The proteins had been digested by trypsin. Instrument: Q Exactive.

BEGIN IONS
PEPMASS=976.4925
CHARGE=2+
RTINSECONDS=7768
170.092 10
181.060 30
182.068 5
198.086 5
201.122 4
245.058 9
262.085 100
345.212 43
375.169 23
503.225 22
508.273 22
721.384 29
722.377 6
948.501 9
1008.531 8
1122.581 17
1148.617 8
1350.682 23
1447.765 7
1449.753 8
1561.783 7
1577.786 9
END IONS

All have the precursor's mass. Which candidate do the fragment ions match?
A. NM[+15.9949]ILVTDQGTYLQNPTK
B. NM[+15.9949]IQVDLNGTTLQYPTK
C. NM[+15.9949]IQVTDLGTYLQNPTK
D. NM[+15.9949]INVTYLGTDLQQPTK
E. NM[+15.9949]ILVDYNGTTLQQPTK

Candidate B: NM[+15.9949]IQVDLNGTTLQYPTK.

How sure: almost certain, 99%
Ion assignments: [(345.212, "y3 +PTK"), (508.273, "y4 +Y"), (1008.531, "y9"), (1122.581, "y10 +N"), (1350.682, "y12 +DL"), (1449.753, "y13 +V"), (262.085, "b2 +NM[+15.9949]"), (375.169, "b3 +I"), (503.225, "b4 +Q"), (198.086, "b2-CH4SO"), (245.058, "b2-NH3")]